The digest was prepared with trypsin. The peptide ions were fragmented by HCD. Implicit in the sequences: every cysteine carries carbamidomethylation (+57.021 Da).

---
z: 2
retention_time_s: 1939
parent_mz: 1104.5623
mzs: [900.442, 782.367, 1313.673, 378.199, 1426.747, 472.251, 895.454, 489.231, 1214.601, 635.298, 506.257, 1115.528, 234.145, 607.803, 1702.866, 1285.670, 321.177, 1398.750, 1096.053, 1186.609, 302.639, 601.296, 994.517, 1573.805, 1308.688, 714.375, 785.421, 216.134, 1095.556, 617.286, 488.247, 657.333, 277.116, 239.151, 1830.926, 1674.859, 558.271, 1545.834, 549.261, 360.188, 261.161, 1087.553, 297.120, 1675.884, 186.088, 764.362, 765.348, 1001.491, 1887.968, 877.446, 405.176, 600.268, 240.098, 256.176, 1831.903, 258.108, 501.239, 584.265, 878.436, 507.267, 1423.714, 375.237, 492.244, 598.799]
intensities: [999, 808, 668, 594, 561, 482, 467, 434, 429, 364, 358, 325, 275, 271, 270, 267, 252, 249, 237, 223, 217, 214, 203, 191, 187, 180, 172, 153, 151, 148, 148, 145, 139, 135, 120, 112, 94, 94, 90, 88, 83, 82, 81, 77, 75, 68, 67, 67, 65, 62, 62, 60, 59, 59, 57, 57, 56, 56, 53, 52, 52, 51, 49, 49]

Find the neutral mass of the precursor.
The neutral mass is 2207.110 Da, from (m/z − 1.00728) × 2.

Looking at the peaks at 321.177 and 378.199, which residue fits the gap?
They sit 57.022 apart, and that matches glycine (G) (residue mass 57.021).

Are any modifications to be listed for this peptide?
No, nothing to report.

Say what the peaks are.
234.145: y2 +SK
321.177: y3 +S
378.199: y4 +G
506.257: y5 +Q
635.298: y6 +E
782.367: y7 +F
895.454: y8 +I
994.517: y9 +V
1308.688: y12 +TNV
1423.714: y13 +D
256.176: b2 +VR
472.251: b4 +TD
601.296: b5 +E
714.375: b6 +I
785.421: b7 +A
900.442: b8 +D
1001.491: b9 +T
1115.528: b10 +N
558.271: b10²⁺
1214.601: b11 +V
607.803: b11²⁺
1313.673: b12 +V
657.333: b12²⁺
1426.747: b13 +I
1573.805: b14 +F
1702.866: b15 +E
1830.926: b16 +Q
1887.968: b17 +G
216.134: y2-H2O
360.188: y4-H2O
488.247: y5-H2O
489.231: y5-NH3
617.286: y6-H2O
764.362: y7-H2O
765.348: y7-NH3
877.446: y8-H2O
878.436: y8-NH3
239.151: b2-NH3
584.265: b5-NH3
549.261: b10-H2O²⁺
598.799: b11-H2O²⁺
1186.609: a11
1285.670: a12
1398.750: a13
1545.834: a14
1095.556: precursor-H2O²⁺
1096.053: precursor-NH3²⁺
186.088: int(QG)
240.098: int(EQ-H2O)
258.108: int(EQ)
261.161: int(IF)
277.116: int(FE)
405.176: int(FEQ)

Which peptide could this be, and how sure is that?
{"VRTDEIADTNVVIFEQGSSK": "99%"}

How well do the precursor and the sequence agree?
The theoretical m/z is 1104.5608, which gives an error of +1.4 ppm.

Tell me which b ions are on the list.
b2, b4, b5, b6, b7, b8, b9, b10, b11, b12, b13, b14, b15, b16 and b17.

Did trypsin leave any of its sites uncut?
Yes, 1; the enzyme did not cut after R2.